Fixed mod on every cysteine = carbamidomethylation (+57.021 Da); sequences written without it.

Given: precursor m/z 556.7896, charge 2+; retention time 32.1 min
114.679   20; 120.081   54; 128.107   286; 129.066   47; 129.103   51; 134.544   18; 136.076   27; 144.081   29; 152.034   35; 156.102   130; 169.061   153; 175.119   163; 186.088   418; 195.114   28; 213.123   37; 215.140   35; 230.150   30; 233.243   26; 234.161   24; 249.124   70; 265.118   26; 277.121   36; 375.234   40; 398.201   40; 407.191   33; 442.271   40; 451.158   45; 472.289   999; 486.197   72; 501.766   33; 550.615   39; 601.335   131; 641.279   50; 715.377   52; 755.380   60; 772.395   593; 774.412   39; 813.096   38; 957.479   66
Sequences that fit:
* [Acetyl]-IGQGNEPSIR: very strong, 99%
Molecular formula: C46H77N15O17 | Theoretical neutral mass: 1111.5622 Da | Precursor mass error: +2.2 ppm | Share of listed intensity explained: 75% | From protein: Alpha/beta-tubulin-N-acetyltransferase 9 (NAT9, Q9BTE0) | Taxon: Homo sapiens | Measured neutral mass: 1111.565 Da | Stretches of unproven order: S8-I9
Assigned peaks:
- 128.107: a1
- 156.102: b1
- 175.119: y1
- 186.088: internal GQ
- 195.114: b2-H2O
- 213.123: b2
- 375.234: y3
- 398.201: b4
- 472.289: y4
- 601.335: y5
- 641.279: b6
- 715.377: y6
- 755.380: y7-NH3
- 772.395: y7
- 957.479: y9

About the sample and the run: The sample material stems from Homo sapiens. The peptides come from proteins digested with trypsin. Fragmentation type: HCD.